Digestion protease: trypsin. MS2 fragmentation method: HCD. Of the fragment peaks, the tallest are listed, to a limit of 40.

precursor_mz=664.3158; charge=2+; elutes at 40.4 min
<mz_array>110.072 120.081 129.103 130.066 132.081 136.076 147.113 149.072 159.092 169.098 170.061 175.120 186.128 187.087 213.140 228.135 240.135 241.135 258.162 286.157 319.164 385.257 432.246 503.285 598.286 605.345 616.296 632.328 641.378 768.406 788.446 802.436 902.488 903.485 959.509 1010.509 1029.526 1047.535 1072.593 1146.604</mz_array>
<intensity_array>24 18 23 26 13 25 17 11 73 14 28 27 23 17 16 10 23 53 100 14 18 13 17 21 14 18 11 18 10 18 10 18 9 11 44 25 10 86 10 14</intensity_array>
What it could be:
#1 WMNQYGPIYR: 90%
Modified residues: none; Explained intensity: 20%; Cleavages seen: 4 of 9; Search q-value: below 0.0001
Labelled peaks:
175.120	y1
605.345	y5
768.406	y6
1010.509	y8
136.076	imm Y
159.092	imm W